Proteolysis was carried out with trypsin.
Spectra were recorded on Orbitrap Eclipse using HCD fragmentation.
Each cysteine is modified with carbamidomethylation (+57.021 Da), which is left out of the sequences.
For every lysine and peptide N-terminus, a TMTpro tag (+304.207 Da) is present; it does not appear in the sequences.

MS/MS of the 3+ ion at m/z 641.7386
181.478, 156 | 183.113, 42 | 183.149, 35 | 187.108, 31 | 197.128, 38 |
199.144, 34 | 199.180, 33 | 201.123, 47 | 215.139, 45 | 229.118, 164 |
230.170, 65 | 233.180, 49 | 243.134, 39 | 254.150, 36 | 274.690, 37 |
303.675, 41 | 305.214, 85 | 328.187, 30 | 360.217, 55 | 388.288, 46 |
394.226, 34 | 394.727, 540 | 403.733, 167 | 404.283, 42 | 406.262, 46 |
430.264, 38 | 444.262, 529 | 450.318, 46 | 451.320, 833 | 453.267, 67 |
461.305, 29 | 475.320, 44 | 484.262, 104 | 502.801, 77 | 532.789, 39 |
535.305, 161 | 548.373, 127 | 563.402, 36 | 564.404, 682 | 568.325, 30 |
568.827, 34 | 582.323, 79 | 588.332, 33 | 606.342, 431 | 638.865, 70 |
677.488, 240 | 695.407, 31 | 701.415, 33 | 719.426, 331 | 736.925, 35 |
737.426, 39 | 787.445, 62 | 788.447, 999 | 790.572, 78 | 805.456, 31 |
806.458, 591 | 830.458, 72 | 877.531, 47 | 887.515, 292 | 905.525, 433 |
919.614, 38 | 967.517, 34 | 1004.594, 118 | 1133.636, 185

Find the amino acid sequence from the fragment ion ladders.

The precursor at m/z 641.7386 with charge 3+ has a neutral mass of 1922.194 Da.

y ions read from the C-terminal end; the starting point is water plus a proton (19.018):
y1 451.320: +432.302 = K(+304.21)
y2 564.404: +113.084 = L/I
y3 677.488: +113.084 = L/I
y4 790.572: +113.084 = L/I
y5 919.614: +129.042 = E
Delta mass, final y ion to intact peptide (MH+): 1003.59 = an unread stretch

Reading the b ions from the N-terminus, with a proton (1.007) as the start:
b1 406.262: +405.255 = T with the terminal +304.21
b2 535.305: +129.043 = E
b3 606.342: +71.037 = A
b4 719.426: +113.084 = L/I
b5 806.458: +87.032 = S
b6 905.525: +99.067 = V
b7 1004.594: +99.069 = V
b8 1133.636: +129.042 = E

Calculated mass 1922.195 Da; matched peptide TEALSVVELLLK. The ladders do not distinguish L from I.

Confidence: almost certain
Labelled peaks: 451.320 y(1); 564.404 y(2); 677.488 y(3); 790.572 y(4); 919.614 y(5); 406.262 b(1); 535.305 b(2); 606.342 b(3); 719.426 b(4); 806.458 b(5); 905.525 b(6); 1004.594 b(7); 1133.636 b(8); 588.332 b(3)-H2O; 701.415 b(4)-H2O; 788.447 b(5)-H2O; 887.515 b(6)-H2O; 877.531 a(6); 183.113 LS-H2O internal; 187.108 SV internal; 199.144 VV internal; 201.123 LS internal; 215.139 EL-CO internal; 229.118 VE internal; 243.134 EL internal; 328.187 VVE internal; 305.214 intact tag